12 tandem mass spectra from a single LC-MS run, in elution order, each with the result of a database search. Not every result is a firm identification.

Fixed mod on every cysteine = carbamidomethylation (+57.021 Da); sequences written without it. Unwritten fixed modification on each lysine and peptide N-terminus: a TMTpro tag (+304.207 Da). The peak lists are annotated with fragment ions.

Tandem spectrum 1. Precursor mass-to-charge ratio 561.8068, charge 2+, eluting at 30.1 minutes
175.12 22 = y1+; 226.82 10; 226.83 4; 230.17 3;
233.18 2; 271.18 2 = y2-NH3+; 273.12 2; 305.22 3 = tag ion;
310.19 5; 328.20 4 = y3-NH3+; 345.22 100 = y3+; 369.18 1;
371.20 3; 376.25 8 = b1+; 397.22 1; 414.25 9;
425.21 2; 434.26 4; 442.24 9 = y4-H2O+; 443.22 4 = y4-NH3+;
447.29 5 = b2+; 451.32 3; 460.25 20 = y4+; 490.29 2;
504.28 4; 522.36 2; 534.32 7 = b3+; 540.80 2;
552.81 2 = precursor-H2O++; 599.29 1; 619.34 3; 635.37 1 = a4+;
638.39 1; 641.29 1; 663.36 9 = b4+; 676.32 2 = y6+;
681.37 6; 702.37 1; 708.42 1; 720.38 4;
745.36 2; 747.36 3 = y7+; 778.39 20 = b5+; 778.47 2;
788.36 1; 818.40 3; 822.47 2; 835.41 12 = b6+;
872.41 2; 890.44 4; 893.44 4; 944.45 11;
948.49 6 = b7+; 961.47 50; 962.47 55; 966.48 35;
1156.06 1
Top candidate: AASEN[+0.9840]GIR
Certainty: high
Close rivals: n/a

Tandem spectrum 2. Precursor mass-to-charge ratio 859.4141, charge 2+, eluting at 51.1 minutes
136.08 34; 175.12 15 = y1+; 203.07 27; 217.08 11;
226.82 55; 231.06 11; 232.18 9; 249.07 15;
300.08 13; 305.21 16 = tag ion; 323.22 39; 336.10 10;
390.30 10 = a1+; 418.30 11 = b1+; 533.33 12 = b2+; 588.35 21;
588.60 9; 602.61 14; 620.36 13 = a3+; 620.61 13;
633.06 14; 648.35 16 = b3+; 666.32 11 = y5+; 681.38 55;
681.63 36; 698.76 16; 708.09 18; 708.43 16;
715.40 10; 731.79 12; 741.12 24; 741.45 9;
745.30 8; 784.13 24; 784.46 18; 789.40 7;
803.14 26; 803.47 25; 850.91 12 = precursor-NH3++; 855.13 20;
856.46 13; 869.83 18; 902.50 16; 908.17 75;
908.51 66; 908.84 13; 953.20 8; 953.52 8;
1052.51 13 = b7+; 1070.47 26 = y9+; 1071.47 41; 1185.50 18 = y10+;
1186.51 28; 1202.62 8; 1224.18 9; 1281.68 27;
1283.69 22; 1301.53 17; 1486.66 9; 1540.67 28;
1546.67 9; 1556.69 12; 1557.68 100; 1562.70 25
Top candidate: LDDTSSEFNTQ[+0.9840]R
Certainty: low
Close rivals: LDDTSSEFN[+0.9840]TQR - very low
These differ only in where the modification sits.

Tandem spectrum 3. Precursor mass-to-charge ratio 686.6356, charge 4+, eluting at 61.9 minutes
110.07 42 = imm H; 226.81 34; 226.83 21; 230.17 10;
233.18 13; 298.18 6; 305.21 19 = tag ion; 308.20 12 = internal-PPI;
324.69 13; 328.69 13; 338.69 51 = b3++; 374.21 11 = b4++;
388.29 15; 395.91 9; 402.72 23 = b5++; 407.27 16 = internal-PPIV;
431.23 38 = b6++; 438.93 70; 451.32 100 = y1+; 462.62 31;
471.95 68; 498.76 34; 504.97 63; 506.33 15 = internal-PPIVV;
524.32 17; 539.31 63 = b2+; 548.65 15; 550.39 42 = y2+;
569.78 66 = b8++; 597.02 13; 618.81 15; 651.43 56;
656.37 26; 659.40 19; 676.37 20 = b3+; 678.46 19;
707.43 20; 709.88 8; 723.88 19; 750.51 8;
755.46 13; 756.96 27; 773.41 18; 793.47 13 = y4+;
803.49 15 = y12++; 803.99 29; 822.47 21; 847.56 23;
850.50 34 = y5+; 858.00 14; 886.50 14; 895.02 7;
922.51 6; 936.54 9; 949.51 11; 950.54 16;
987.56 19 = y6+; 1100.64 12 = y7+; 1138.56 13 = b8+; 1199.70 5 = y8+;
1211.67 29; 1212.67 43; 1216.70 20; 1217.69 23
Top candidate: YAHAGGYNPPIVVIHGN[+0.9840]QVK
Certainty: medium
Close rivals: YAHAGGYNPPIVVIHGNQ[+0.9840]VK - very low
These differ only in where the modification sits.

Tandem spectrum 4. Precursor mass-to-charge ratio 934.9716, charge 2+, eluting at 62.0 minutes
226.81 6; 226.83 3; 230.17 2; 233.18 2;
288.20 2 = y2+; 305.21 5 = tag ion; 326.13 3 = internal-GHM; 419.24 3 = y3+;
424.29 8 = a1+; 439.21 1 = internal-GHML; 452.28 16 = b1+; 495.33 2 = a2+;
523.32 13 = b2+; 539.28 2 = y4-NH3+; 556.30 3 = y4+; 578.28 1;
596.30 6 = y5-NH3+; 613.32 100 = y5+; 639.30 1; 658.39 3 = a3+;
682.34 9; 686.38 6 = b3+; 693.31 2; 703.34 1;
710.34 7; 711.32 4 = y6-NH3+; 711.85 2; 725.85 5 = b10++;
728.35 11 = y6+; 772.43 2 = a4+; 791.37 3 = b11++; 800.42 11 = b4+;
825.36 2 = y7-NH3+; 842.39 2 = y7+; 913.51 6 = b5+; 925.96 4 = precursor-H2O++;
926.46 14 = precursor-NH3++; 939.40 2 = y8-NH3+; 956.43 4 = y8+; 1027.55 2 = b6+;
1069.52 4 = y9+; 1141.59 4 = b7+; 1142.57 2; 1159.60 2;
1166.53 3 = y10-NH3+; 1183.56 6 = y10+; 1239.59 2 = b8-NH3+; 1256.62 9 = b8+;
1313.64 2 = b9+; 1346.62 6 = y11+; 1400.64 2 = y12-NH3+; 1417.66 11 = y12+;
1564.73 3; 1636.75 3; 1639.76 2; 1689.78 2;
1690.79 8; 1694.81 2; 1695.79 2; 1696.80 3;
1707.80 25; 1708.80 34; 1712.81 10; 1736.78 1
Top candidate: FAYNINNN[+0.9840]GHMLR
Certainty: high
Close rivals: n/a

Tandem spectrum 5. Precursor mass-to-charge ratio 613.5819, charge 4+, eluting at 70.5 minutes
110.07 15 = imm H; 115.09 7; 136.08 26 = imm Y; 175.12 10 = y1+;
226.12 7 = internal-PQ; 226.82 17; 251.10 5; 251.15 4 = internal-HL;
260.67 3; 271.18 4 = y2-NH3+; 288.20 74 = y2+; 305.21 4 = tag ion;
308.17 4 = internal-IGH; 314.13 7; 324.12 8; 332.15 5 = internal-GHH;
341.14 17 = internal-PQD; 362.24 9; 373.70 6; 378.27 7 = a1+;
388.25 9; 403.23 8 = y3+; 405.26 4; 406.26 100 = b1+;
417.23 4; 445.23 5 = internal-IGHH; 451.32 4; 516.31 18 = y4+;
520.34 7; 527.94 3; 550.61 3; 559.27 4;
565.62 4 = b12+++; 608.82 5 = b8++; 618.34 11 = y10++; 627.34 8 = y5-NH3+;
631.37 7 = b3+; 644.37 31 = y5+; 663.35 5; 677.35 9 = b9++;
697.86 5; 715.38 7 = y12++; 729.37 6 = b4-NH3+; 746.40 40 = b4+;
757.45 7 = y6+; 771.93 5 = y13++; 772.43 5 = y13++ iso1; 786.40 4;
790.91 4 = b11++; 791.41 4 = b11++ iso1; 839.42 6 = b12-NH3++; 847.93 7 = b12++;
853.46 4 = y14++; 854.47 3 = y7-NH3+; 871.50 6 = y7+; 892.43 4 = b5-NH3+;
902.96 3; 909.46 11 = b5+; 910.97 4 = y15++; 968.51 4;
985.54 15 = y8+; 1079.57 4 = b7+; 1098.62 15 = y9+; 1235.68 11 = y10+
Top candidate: TPQDYIGHHLNNLQLDLR
Certainty: high
Close rivals: n/a

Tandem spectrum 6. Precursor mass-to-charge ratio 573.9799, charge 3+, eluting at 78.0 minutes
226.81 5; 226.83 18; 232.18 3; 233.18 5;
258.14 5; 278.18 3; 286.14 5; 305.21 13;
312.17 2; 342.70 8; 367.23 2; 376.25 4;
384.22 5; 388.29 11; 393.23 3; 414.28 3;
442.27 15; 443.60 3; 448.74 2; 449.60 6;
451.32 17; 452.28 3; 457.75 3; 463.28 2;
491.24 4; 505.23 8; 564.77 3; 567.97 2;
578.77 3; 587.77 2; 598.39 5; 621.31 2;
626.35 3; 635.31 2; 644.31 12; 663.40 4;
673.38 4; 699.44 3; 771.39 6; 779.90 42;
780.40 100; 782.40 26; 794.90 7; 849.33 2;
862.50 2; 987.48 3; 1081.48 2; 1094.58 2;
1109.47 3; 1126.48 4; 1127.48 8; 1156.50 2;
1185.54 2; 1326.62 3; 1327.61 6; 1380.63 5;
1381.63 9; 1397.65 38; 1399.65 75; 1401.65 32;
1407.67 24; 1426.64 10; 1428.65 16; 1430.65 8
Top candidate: unassigned

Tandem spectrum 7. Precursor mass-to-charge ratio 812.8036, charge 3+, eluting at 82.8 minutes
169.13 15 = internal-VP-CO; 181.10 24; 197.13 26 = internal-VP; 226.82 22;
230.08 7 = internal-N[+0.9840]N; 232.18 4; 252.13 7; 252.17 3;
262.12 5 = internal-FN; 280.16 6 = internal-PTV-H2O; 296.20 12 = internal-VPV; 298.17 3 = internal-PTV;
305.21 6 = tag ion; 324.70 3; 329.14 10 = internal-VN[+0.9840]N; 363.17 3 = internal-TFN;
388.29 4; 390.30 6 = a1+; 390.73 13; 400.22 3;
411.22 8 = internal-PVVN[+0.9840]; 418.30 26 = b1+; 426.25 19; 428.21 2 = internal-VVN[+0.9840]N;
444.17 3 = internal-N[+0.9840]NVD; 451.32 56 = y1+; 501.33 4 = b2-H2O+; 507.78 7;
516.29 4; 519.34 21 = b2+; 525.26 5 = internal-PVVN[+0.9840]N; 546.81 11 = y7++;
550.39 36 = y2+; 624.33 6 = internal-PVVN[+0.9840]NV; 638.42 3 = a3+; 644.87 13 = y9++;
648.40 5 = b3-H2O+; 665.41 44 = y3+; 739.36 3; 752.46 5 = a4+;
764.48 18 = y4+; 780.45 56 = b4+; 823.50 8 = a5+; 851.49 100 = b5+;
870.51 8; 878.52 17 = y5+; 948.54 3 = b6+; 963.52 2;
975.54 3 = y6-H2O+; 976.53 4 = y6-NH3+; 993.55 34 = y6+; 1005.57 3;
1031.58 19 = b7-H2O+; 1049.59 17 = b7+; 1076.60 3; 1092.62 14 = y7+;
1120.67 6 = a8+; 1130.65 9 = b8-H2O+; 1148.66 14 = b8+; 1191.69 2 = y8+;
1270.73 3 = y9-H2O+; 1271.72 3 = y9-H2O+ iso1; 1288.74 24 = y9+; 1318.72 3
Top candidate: ITFNAPTVPVVN[+0.9840]NVDVK
Certainty: fairly high
Close rivals: n/a

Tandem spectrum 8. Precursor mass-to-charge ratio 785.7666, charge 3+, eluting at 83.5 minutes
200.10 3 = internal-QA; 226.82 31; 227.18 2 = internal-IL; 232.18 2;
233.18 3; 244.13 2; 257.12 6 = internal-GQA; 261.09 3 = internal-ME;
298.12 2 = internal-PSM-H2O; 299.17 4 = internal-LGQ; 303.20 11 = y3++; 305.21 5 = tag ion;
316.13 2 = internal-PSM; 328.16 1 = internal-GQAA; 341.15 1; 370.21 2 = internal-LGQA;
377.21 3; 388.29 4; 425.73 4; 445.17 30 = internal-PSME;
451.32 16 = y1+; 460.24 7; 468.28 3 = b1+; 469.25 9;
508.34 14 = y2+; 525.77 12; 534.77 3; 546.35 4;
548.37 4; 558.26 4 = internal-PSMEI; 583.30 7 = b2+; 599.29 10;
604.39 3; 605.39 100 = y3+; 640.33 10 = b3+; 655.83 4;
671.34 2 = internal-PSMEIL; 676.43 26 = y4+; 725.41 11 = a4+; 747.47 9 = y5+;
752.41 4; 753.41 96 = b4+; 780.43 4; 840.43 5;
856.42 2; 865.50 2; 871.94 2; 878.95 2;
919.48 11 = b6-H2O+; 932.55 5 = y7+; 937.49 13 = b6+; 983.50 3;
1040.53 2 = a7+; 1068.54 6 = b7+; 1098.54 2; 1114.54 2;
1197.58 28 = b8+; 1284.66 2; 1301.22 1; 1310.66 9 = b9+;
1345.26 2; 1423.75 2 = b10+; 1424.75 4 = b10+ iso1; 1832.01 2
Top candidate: YN[+0.9840]GLPSMEILGQAAPGK
Certainty: high
Close rivals: n/a

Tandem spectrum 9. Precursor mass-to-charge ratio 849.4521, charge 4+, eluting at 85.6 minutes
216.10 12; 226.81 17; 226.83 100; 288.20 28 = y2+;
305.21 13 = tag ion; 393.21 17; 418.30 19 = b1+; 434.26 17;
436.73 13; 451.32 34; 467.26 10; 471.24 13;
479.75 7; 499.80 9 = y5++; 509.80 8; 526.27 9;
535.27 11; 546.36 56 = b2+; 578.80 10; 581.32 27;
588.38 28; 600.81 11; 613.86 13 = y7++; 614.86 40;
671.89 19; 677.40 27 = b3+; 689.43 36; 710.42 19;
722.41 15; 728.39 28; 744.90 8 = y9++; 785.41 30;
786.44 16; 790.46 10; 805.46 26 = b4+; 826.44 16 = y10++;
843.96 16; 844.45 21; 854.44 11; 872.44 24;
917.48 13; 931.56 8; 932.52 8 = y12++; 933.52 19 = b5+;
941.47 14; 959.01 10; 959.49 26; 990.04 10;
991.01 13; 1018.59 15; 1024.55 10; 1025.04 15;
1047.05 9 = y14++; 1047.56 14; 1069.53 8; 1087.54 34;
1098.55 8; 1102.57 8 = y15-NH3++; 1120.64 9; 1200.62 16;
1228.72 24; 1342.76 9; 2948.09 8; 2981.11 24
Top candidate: LQMQQLQQNN[+0.9840]IVYFDLDKYDIR
Certainty: medium
Close rivals: LQMQQLQQN[+0.9840]NIVYFDLDKYDIR - very low

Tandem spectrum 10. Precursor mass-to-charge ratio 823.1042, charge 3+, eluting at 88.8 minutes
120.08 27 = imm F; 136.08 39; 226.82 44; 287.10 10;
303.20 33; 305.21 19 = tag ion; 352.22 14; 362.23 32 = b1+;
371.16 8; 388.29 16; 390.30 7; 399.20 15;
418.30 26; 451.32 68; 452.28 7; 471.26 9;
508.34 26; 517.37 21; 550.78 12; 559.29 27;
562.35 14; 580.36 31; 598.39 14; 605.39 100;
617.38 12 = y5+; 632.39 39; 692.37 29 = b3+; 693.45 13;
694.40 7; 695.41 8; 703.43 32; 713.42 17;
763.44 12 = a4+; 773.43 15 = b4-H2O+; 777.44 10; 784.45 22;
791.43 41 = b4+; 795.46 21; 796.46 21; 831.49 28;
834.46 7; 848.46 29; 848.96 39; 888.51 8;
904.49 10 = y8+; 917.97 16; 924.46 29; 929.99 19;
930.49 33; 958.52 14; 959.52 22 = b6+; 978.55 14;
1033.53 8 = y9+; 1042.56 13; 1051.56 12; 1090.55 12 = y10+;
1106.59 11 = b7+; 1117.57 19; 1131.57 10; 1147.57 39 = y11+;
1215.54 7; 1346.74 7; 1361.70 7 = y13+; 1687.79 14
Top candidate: GW[+15.9949]QVPAFTLGGEATDIVVMR
Certainty: medium
Close rivals: n/a

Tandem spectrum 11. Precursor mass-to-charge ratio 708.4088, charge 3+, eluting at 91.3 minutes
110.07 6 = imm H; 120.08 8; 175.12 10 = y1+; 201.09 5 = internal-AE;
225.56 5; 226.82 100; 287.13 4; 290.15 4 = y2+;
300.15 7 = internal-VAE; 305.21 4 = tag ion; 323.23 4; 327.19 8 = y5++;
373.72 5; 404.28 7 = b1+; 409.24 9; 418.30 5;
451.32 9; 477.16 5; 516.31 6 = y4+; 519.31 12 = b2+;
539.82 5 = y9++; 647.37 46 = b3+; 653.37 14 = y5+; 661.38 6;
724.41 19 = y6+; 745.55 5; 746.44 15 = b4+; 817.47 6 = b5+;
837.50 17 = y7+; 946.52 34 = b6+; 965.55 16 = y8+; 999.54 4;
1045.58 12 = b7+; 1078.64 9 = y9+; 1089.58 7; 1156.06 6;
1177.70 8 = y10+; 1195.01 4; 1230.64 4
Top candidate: VN[+0.9840]QVAEVLQLAHLLDR
Certainty: fairly high
Close rivals: n/a

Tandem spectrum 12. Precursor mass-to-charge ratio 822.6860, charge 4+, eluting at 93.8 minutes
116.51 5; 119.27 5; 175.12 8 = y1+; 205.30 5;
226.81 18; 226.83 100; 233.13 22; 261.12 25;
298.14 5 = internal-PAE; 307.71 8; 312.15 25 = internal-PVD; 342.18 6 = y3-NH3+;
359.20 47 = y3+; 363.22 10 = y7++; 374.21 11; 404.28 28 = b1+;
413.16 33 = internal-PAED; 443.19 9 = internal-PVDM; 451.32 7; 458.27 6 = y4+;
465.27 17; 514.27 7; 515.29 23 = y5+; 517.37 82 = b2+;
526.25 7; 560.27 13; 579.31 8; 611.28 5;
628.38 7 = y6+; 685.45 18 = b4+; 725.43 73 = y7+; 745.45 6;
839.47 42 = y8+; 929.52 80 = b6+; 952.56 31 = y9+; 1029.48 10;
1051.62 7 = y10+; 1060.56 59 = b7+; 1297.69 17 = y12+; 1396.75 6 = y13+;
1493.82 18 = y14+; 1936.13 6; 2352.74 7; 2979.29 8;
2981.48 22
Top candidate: VLPAEDMP[+15.9949]YLADGTPVDMVLNPLGVPSR via the M+1 peak
Certainty: low
Close rivals: VLPAEDMPYLADGTP[+15.9949]VDMVLNPLGVPSR via the M+1 peak - very low; VLPAEDM[+15.9949]PYLADGTPVDMVLNPLGVPSR via the M+1 peak - very low
These differ only in where the modification sits.

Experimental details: Digestion of the proteins employed trypsin. What were the spectra measured on? Orbitrap Fusion Lumos.